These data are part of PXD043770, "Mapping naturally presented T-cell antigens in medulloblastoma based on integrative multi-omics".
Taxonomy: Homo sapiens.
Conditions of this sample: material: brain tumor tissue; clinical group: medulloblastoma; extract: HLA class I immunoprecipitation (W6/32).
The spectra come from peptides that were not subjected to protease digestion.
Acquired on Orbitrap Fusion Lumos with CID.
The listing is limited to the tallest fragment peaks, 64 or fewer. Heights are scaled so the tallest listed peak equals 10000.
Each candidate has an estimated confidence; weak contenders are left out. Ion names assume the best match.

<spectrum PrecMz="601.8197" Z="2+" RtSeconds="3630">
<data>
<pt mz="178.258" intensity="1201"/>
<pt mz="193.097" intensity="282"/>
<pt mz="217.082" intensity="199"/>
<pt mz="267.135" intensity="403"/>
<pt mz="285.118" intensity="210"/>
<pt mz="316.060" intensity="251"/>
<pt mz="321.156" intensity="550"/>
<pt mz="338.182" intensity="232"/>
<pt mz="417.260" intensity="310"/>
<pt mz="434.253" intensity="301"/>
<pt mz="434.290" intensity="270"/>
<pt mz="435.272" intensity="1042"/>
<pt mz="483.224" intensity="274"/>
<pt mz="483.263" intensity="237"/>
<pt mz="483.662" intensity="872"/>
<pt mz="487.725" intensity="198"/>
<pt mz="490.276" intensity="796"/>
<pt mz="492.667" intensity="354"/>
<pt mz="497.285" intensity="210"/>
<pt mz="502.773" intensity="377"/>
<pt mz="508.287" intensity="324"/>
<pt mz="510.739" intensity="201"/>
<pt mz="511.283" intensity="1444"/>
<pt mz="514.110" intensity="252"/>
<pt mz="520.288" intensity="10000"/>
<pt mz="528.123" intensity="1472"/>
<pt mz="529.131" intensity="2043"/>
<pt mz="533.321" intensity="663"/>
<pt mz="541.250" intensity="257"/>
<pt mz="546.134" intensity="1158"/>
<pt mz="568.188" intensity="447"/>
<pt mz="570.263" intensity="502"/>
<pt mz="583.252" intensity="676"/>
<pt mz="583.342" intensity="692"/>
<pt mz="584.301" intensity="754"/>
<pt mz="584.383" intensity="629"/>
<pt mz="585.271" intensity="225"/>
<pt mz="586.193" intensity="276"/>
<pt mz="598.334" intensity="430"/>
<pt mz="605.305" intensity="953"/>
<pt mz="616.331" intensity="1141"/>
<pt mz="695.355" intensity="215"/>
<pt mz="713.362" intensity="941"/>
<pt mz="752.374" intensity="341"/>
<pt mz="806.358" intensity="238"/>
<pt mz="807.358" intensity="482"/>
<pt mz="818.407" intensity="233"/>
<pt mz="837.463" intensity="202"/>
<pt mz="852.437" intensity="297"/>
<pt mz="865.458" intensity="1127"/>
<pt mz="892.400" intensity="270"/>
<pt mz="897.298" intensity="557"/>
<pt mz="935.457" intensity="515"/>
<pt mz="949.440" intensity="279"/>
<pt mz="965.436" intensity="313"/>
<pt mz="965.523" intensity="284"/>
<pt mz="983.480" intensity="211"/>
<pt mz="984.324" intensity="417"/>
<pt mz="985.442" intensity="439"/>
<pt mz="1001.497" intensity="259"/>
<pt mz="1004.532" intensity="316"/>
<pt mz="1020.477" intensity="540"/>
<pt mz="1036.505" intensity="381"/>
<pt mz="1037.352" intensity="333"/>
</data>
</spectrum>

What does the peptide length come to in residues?
Its length is 9 residues.

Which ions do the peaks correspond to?
338.182 (y2 +RY) | 598.334 (y4 +FL) | 713.362 (y5 +D) | 490.276 (b4) | 605.305 (b5 +D) | 752.374 (b6 +F) | 865.458 (b7 +L) | 511.283 (b8^2 +R) | 321.156 (y2-NH3) | 695.355 (y5-H2O) | 852.437 (y6-NH3) | 965.523 (y7-NH3) | 483.263 (y7-NH3^2) | 1004.532 (b8-NH3) | 502.773 (b8-NH3^2) | 193.097 (a2) | 837.463 (a7) | 417.260 (internal FLR)

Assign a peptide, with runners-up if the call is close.
GYLRDFLRY
Confidence: 99%

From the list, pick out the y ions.
y2, y4 and y5.

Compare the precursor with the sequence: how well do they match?
The error is +0.4 ppm, given a calculated m/z of 601.8195.

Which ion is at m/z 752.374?
It is b6 at m/z 752.374: the first 6 residues (GYLRDF), charge 1+.

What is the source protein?
Serine palmitoyltransferase 2 (SPTLC2, O15270), residues 85 to 93.